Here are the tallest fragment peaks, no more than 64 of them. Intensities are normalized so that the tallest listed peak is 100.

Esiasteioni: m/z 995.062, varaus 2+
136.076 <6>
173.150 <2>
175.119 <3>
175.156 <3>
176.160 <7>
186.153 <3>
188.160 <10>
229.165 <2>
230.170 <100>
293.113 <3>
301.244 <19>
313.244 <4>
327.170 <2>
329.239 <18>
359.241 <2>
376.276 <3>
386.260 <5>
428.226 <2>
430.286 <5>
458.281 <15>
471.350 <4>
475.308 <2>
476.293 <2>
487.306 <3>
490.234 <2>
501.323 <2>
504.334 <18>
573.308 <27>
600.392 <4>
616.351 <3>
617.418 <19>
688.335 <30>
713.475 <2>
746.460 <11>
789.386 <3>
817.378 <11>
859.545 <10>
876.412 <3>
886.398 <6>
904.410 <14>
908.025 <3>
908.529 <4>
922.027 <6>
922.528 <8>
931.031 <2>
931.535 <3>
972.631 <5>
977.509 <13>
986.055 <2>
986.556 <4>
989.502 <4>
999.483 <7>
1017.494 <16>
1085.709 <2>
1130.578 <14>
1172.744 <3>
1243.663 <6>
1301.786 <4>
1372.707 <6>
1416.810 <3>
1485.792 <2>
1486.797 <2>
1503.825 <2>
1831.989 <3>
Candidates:
1. (tmt)-VEDDESLLLELK(tmt)Q, probability 0.99
Modified residues: a TMT 6/10/11-plex tag on the N-terminus and a TMT 6/10/11-plex tag on K12
Calculated mass: 1988.1083 Da
Protein match: Caveolae-associated protein 4 (Cavin4, A2AMM0)
Protein positions: 348-360
Precursor neutral mass: 1988.109 Da
Specificity: one end was not made by the enzyme
Stretches of unproven order: none
Ion assignments: 504.334 [y2] | 617.418 [y3] | 746.460 [y4] | 859.545 [y5] | 972.631 [y6] | 1085.709 [y7] | 1172.744 [y8] | 1301.786 [y9] | 1416.810 [y10] | 329.239 [b1] | 458.281 [b2] | 573.308 [b3] | 688.335 [b4] | 817.378 [b5] | 904.410 [b6] | 1017.494 [b7] | 1130.578 [b8] | 1243.663 [b9] | 1372.707 [b10] | 1485.792 [b11] | 922.027 [b12²⁺] | 487.306 [y2-NH3] | 600.392 [y3-NH3] | 886.398 [b6-H2O] | 999.483 [b7-H2O] | 301.244 [a1] | 430.286 [a2] | 789.386 [a5] | 876.412 [a6] | 989.502 [a7] | 986.055 [parent-H2O²⁺] | 986.556 [parent-NH3²⁺] | 471.350 [int LK(tmt)] | 713.475 [int LELK(tmt)] | 230.170 [cleaved tag] | 922.528 [b12²⁺+i] | 1486.797 [b11+i]

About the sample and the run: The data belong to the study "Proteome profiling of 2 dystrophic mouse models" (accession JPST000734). Sample origin: Mus musculus. Sample details: strain: C57BL/6 background; material: tibialis anterior muscle; health: mixed: healthy and Duchenne muscular dystrophy models; time: 80 weeks of age; multiplexed genotypes: wild type, mdx, mdx52 (3 mice each); fraction: IEF fraction 07. Cleaved with trypsin. Data were collected with HCD fragmentation on Q Exactive.